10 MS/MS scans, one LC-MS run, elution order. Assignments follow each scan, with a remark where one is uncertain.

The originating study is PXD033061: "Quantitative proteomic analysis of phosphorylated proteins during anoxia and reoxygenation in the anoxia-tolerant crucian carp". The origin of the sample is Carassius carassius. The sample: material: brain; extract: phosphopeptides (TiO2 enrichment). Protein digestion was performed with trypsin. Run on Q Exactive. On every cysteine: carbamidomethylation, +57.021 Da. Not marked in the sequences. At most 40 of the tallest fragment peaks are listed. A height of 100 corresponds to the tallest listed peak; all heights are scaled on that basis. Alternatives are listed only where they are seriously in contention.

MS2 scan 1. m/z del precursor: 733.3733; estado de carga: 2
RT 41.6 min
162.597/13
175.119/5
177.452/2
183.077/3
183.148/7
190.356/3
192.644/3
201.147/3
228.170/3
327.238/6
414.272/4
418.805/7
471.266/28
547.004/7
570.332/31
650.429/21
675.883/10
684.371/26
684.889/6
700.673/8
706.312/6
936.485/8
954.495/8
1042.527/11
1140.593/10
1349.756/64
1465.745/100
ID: KVVSSS[Phospho]IDVPQAR
Estimated confidence: 60%
Also possible: KVVSS[Phospho]SIDVPQAR (prob. 40%)
Annotated peaks (best match): 175.119 y1 | 471.266 y4 | 570.332 y5 | 228.170 b2 | 327.238 b3 | 414.272 b4 | 954.495 y9-H3PO4 | 1140.593 y11-H3PO4 | 1465.745 prec

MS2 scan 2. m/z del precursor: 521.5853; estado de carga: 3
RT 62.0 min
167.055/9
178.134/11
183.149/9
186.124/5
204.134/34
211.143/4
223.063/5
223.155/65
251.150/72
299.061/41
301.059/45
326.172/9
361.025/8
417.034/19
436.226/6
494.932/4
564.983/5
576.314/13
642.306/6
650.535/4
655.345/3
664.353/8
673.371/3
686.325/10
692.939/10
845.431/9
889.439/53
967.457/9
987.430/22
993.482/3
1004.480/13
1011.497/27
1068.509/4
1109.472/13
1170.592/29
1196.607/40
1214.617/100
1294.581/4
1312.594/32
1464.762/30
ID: HLPIDLRTS[Phospho]MDGK
Estimated confidence: 65%
Also possible: HLPIDLRT[Phospho]SMDGK (prob. 25%)
Annotated peaks (best match): 204.134 y2 | 987.430 y8 | 1312.594 y11 | 251.150 b2 | 576.314 b5 | 186.124 y2-H2O | 1004.480 y9-H3PO4 | 1214.617 y11-H3PO4 | 1294.581 y11-H2O | 664.353 y12-H3PO4++ | 223.155 a2 | 183.149 int LP-CO | 211.143 int LP | 326.172 int PID

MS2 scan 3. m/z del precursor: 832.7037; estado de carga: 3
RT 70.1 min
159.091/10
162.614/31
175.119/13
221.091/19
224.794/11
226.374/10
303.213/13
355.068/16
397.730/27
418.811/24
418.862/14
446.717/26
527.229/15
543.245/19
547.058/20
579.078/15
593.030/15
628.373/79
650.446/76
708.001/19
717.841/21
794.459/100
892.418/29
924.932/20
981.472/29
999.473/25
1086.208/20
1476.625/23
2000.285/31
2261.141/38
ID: YGTDLWIDHSGCAQPS[Phospho]PVEKR
Estimated confidence: 90%
Calculated mass: 2495.0941 Da | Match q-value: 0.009 | Residues the ladder does not order: Y1-G2, T3-A13, P15-S16, P17-E19
Annotated peaks: 175.119 y1 | 303.213 y2 | 628.373 y5 | 892.418 y7 | 446.717 y7++ | 221.091 b2 | 1476.625 b13 | 794.459 y7-H3PO4 | 397.730 y7-H3PO4++ | 717.841 y13-H3PO4++ | 924.932 y16-H3PO4++ | 981.472 y17-H3PO4++ | 159.091 imm(W)

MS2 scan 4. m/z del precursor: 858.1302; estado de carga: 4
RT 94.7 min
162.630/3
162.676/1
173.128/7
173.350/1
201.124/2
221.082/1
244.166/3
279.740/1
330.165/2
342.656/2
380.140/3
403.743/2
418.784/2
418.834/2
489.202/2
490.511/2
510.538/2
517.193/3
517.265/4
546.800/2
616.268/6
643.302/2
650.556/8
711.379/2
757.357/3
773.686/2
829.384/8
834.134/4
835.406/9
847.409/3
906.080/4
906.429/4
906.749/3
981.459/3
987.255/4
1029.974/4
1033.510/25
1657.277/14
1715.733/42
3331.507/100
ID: [Gln->pyro-Glu]-QMHHVTSLDRGS[Phospho]EFLDVEDHPTCTAASLGR
Estimated confidence: 20%
Also possible: [Gln->pyro-Glu]-QMHHVTS[Phospho]LDRGSEFLDVEDHPTCTAASLGR (prob. 20%); [Gln->pyro-Glu]-QMHHVT[Phospho]SLDRGSEFLDVEDHPTCTAASLGR (prob. 15%)
Annotated peaks (best match): 835.406 y8 | 1033.510 y10 | 517.265 y10++ | 643.302 y12++ | 757.357 y14++ | 380.140 b3 | 517.193 b4 | 616.268 b5 | 489.202 a4

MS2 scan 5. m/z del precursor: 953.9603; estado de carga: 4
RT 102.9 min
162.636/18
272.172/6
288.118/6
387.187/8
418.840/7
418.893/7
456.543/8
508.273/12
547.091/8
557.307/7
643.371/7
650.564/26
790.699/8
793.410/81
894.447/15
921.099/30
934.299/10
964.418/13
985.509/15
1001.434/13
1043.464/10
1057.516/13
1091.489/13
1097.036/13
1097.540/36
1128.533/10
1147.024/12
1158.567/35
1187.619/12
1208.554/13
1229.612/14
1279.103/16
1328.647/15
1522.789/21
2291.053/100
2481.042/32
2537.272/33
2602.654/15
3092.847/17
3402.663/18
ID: STTGIQFHLPSSGSVDRPS[Phospho]QQPPAVTYTPSTPTYK
Estimated confidence: 45%
Also possible: STTGIQFHLPSSGS[Phospho]VDRPSQQPPAVTYTPSTPTYK (prob. 30%); STTGIQFHLPSS[Phospho]GSVDRPSQQPPAVTYTPSTPTYK (prob. 5%); STTGIQFHLPS[Phospho]SGSVDRPSQQPPAVTYTPSTPTYK (prob. 5%)
Annotated peaks (best match): 508.273 y4 | 793.410 y7 | 894.447 y8 | 1057.516 y9 | 1158.567 y10 | 1522.789 y14 | 1279.103 y23++ | 985.509 b9 | 2291.053 b21 | 3402.663 b32 | 1097.036 b21-H3PO4++ | 1229.612 b24-H3PO4++ | 387.187 int TPST

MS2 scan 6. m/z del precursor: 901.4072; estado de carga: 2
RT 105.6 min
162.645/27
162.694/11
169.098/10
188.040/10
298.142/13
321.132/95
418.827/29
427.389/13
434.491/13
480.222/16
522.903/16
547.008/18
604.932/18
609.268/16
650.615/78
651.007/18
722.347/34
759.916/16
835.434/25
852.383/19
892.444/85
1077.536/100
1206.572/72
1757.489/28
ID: IT[Phospho]DSVEGQGLLESSMR
Estimated confidence: 45%
Also possible: ITDS[Phospho]VEGQGLLESSMR (prob. 45%)
Annotated peaks (best match): 480.222 y4 | 609.268 y5 | 722.347 y6 | 835.434 y7 | 892.444 y8 | 1077.536 y10 | 1206.572 y11

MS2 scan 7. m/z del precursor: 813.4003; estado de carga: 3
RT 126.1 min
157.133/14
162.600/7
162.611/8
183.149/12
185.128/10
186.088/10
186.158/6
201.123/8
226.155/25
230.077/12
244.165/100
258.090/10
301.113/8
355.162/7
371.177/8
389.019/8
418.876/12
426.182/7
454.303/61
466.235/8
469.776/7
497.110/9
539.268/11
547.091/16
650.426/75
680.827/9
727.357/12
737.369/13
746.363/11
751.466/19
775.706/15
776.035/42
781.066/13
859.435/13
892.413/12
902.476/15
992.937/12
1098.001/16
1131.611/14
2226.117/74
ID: IPCVS[Phospho]PETVMLDQHTPVPLPK
Estimated confidence: 80%
Also possible: IPCVSPET[Phospho]VMLDQHTPVPLPK (prob. 10%)
Annotated peaks (best match): 244.165 y2 | 454.303 y4 | 650.426 y6 | 751.466 y7 | 1131.611 y10 | 775.706 y20+++ | 371.177 b3 | 992.937 b17++ | 1098.001 b19++ | 226.155 y2-H2O | 539.268 b5-H3PO4 | 183.149 a2 | 201.123 int TV | 258.090 int PC | 776.035 y20+++ isotope

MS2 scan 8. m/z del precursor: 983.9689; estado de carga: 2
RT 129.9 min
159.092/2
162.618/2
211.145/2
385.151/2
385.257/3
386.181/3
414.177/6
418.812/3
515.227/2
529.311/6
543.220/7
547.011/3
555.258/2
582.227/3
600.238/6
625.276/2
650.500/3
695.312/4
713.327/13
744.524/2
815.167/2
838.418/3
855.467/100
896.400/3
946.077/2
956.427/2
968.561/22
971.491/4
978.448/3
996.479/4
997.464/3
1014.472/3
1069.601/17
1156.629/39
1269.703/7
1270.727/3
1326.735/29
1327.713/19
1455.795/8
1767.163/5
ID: S[Phospho]ASWEGLSTLPTQGSPLR
Estimated confidence: 65%
Also possible: SAS[Phospho]WEGLSTLPTQGSPLR (prob. 35%)
Annotated peaks (best match): 385.257 y3 | 529.311 y5 | 855.467 y8 | 968.561 y9 | 1069.601 y10 | 1156.629 y11 | 1269.703 y12 | 1326.735 y13 | 1455.795 y14 | 414.177 b4-H3PO4 | 543.220 b5-H3PO4 | 600.238 b6-H3PO4 | 713.327 b7-H3PO4 | 1014.472 b10-H3PO4 | 211.145 int LP | 159.092 imm(W)

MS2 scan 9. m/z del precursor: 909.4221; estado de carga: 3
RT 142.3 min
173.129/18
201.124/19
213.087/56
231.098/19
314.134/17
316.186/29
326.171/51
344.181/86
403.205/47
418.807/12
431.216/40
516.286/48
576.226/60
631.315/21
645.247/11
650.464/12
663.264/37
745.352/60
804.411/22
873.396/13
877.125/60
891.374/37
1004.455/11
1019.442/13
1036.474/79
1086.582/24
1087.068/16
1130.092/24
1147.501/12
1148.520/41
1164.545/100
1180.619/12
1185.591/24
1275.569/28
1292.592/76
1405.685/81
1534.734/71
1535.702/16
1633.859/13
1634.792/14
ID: [Acetyl]-STISPTDFDSVEIQQQYNDINNR
Estimated confidence: 50%
Also possible: [Acetyl]-STLSPTDFDSVEIQQQYNDINNR (prob. 50%)
Annotated peaks (best match): 403.205 y3 | 516.286 y4 | 631.315 y5 | 745.352 y6 | 1036.474 y8 | 1164.545 y9 | 1292.592 y10 | 1405.685 y11 | 1534.734 y12 | 1148.520 y19++ | 231.098 b2 | 344.181 b3 | 431.216 b4 | 1019.442 y8-NH3 | 1147.501 y9-NH3 | 1275.569 y10-NH3 | 213.087 b2-H2O | 326.171 b3-H2O | 873.396 b8-H2O | 316.186 a3 | 173.129 int IS-CO | 201.124 int IS | 314.134 int PTD | 576.226 int PTDFD | 663.264 int PTDFDS

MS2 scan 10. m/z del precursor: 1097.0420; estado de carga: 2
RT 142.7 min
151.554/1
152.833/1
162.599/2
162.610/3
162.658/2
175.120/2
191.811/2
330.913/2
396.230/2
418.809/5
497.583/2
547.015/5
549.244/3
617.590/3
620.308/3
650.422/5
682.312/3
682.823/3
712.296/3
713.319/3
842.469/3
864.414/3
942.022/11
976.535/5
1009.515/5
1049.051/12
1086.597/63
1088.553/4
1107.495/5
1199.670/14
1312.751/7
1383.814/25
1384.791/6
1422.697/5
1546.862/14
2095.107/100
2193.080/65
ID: S[Phospho]GSPTHYALLPTLQMEVLR
Estimated confidence: 50%
Also possible: SGS[Phospho]PTHYALLPTLQMEVLR (prob. 30%); SGSPT[Phospho]HYALLPTLQMEVLR (prob. 10%)
Annotated peaks (best match): 175.120 y1 | 1086.597 y9 | 1199.670 y10 | 1312.751 y11 | 1383.814 y12 | 1546.862 y13 | 842.469 y14++ | 1107.495 b10 | 976.535 y17-NH3++ | 549.244 b6-H3PO4 | 712.296 b7-H3PO4 | 1009.515 b10-H3PO4 | 2193.080 prec